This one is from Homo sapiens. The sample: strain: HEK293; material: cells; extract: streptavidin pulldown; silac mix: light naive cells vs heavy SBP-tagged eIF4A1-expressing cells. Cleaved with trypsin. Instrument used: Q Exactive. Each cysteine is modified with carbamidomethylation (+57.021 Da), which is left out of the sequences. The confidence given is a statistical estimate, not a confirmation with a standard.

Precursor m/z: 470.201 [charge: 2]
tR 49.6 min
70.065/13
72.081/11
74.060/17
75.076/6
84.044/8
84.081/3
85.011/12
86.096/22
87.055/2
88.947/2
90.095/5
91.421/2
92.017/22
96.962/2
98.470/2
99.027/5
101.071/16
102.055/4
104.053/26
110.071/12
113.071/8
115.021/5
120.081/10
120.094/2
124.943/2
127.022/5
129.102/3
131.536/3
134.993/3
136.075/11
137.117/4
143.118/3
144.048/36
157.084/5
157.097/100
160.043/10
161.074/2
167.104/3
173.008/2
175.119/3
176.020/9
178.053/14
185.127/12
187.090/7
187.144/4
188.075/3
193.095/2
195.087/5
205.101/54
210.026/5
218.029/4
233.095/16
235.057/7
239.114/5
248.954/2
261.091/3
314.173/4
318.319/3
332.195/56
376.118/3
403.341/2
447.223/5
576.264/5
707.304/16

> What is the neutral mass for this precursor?
938.387 Da = 2 × (m/z − 1.00728).

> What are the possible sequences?
TMMEDFR[Label:13C(6)15N(4)] 99%

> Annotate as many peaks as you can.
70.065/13 [none]
72.081/11 [none]
74.060/17 [a1]
75.076/6 [none]
84.044/8 [immonium E-H2O]
84.081/3 [none]
85.011/12 [none]
86.096/22 [none]
87.055/2 [none]
88.947/2 [none]
90.095/5 [none]
91.421/2 [none]
92.017/22 [none]
96.962/2 [none]
98.470/2 [none]
99.027/5 [none]
101.071/16 [none]
102.055/4 [immonium E]
104.053/26 [immonium M]
110.071/12 [none]
113.071/8 [none]
115.021/5 [none]
120.081/10 [immonium F]
120.094/2 [none]
124.943/2 [none]
127.022/5 [none]
129.102/3 [none]
131.536/3 [none]
134.993/3 [none]
136.075/11 [none]
137.117/4 [none]
143.118/3 [none]
144.048/36 [none]
157.084/5 [none]
157.097/100 [none]
160.043/10 [none]
161.074/2 [none]
167.104/3 [none]
173.008/2 [none]
175.119/3 [none]
176.020/9 [none]
178.053/14 [none]
185.127/12 [y1]
187.090/7 [none]
187.144/4 [none]
188.075/3 [none]
193.095/2 [none]
195.087/5 [none]
205.101/54 [a2]
210.026/5 [none]
218.029/4 [none]
233.095/16 [b2]
235.057/7 [none]
239.114/5 [none]
248.954/2 [none]
261.091/3 [none]
314.173/4 [none]
318.319/3 [none]
332.195/56 [y2]
376.118/3 [int(MED)]
403.341/2 [none]
447.223/5 [y3]
576.264/5 [y4]
707.304/16 [y5]

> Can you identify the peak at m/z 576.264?
m/z 576.264: y4, the last 4 residues (EDFR), charge 1+.